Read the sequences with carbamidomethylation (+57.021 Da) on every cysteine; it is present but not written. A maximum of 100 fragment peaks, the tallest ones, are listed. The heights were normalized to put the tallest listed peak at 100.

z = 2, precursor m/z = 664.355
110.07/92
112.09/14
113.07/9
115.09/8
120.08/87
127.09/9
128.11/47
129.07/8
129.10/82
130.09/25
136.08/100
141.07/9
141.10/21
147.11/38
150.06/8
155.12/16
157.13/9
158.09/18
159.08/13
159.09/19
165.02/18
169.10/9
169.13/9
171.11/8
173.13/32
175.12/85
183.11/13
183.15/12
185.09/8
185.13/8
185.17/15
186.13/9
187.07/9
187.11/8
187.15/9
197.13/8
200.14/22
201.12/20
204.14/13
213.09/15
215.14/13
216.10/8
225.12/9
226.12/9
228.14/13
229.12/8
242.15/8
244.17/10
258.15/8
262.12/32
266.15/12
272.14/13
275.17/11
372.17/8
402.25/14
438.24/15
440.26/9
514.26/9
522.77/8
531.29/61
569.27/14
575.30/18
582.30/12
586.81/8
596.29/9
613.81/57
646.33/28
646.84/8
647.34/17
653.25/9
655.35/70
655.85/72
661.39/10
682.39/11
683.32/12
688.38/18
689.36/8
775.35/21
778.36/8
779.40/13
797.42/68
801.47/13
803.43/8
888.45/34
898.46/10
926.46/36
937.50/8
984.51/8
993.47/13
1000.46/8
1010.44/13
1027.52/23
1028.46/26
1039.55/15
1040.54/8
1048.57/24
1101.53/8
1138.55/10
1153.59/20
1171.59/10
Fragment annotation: 112.09 [R-NH3 immonium] | 128.11 [a(1)] | 158.09 [y(1)-NH3] | 175.12 [y(1)] | 266.15 [b(2)-H2O] | 272.14 [y(2)-NH3] | 402.25 [y(3)] | 440.26 [b(3)] | 514.26 [y(4)-NH3] | 522.77 [y(8)++] | 531.29 [y(4)] | 586.81 [y(9)++] | 646.33 [y(5)] | 655.35 [prec-H2O++] | 655.85 [prec-NH3++] | 682.39 [b(5)] | 775.35 [y(6)] | 797.42 [b(6)] | 888.45 [y(7)] | 898.46 [a(7)] | 926.46 [b(7)] | 1027.52 [y(8)-NH3] | 1039.55 [b(8)] | 1153.59 [b(9)]
Rank 1: (+42.01)-LQRLEDELNR, leaning
Precursor neutral mass: 1326.695 Da

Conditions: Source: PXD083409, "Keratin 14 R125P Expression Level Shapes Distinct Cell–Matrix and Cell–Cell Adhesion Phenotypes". The sample derives from Homo sapiens. Sample conditions: material: integrin adhesion complexes from keratinocytes; time: 72 h culture; extract: DTBP-crosslinked integrin adhesion complex isolation, in-gel trypsin digestion. Peptides were produced with trypsin as the protease. Spectra were acquired on Q Exactive HF.